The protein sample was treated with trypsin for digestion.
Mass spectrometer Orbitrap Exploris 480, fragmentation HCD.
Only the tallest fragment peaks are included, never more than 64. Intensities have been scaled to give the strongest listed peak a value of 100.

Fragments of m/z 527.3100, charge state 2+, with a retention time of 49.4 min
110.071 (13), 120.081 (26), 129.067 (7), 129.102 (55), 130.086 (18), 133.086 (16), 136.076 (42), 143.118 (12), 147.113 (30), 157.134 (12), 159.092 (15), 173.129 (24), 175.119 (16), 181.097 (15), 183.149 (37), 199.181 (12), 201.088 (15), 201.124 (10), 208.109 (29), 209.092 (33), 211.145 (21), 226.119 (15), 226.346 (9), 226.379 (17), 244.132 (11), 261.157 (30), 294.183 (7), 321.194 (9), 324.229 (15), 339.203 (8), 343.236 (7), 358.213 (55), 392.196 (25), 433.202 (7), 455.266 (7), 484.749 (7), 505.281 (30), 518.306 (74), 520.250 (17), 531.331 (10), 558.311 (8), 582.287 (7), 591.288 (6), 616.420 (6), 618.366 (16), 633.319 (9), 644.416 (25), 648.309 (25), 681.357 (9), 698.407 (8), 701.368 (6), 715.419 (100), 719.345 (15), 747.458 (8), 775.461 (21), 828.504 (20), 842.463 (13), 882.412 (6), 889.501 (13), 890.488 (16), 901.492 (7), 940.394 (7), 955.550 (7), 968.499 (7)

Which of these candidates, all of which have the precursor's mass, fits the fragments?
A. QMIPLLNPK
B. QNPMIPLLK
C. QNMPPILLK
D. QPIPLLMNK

D, sequence QPIPLLMNK.

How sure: high, 99%
Interpreted peaks: 129.102: y1-H2O, 130.086: y1-NH3, 147.113: y1, 183.149: int(PI-CO), 208.109: b2-H2O, 209.092: b2-NH3, 211.145: int(PI), 226.119: b2, 244.132: y2-NH3, 261.157: y2, 321.194: b3-H2O, 324.229: int(IPL), 339.203: b3, 358.213: y6++, 392.196: y3, 505.281: y4, 518.306: precursor-H2O++, 531.331: b5-H2O, 618.366: y5, 644.416: b6-H2O, 715.419: y6, 775.461: b7-H2O, 828.504: y7, 889.501: b8-H2O, 890.488: b8-NH3